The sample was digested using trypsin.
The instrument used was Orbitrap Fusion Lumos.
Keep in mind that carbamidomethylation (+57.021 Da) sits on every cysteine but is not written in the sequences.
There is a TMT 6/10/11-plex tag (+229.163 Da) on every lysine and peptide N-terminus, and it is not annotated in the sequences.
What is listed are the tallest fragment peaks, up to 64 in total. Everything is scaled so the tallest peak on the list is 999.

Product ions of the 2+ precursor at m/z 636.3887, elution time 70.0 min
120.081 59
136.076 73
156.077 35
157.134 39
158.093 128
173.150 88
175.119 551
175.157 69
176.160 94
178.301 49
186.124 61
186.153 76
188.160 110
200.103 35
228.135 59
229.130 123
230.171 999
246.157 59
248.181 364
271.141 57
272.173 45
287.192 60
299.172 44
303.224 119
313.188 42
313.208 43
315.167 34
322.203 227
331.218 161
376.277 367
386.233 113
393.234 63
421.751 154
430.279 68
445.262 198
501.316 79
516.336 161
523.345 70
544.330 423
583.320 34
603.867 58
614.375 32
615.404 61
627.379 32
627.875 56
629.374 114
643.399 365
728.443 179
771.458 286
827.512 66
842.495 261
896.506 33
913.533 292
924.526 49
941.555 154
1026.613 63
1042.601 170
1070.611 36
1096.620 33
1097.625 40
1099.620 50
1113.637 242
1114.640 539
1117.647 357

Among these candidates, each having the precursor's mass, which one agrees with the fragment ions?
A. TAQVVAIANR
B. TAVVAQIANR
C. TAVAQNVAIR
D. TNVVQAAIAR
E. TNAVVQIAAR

D, which is TNVVQAAIAR.

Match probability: 99%
Annotation: [(230.17, "tag ion"), (175.12, "y1"), (544.33, "b3"), (643.40, "b4"), (913.53, "b7"), (771.46, "b5"), (842.50, "b6"), (445.26, "b2"), (728.44, "y7"), (331.22, "b1"), (516.34, "a3"), (941.56, "y9"), (158.09, "y1-NH3"), (229.13, "y2-NH3"), (303.22, "a1"), (629.37, "y6"), (501.32, "y5"), (430.28, "y4"), (827.51, "y8"), (1026.61, "b8"), (615.40, "a4"), (228.14, "internal VQ"), (246.16, "y2"), (271.14, "internal QAA"), (627.88, "prec-NH3++"), (924.53, "y9-NH3"), (299.17, "internal VQA"), (313.19, "internal NVV"), (200.10, "internal QA"), (896.51, "b7-NH3"), (627.38, "prec-H2O++")]